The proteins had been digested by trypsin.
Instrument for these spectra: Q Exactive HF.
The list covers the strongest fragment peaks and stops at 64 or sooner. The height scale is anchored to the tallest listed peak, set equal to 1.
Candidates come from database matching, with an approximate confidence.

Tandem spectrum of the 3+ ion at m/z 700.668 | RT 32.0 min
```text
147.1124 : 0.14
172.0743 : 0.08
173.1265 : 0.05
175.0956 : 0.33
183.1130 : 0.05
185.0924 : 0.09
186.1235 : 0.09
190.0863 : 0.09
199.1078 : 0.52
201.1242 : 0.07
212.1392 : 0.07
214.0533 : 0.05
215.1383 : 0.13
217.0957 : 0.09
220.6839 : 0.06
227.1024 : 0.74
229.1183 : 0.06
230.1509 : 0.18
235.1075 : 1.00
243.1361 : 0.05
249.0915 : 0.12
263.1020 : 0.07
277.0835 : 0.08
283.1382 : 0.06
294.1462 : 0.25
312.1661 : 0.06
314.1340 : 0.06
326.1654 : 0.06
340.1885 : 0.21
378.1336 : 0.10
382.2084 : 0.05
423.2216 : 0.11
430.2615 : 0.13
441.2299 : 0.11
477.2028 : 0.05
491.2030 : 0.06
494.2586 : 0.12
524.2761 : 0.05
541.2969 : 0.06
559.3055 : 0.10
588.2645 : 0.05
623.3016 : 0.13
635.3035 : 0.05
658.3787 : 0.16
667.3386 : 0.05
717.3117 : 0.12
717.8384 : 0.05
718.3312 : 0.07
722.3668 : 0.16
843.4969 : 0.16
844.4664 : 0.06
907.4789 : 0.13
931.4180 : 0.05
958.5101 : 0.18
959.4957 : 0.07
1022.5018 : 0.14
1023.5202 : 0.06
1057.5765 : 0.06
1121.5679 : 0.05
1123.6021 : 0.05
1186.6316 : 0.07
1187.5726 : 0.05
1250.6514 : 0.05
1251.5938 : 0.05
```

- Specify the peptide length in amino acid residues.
  18 residues.

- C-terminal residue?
  Lysine, symbol K.

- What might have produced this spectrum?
  DFPELTM[Oxidation]EVDGKVESIM[Oxidation]K
Reliability: 99%

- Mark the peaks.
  {"147.1124": "y_1", "235.1075": "a_2", "263.1020": "b_2", "294.1462": "y_2", "430.2615": "y_4-CH4SO", "441.2299": "internal PELT", "494.2586": "y_4", "559.3055": "y_5-CH4SO", "588.2645": "internal PELTM[Oxidation]", "623.3016": "y_5", "722.3668": "y_6", "907.4789": "y_8", "958.5101": "y_9-CH4SO", "1022.5018": "y_9", "1057.5765": "y_10-CH4SO", "1121.5679": "y_10", "1250.6514": "y_11"}

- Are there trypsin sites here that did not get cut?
  Missed sites: 1, after K12.

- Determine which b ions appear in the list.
  b2.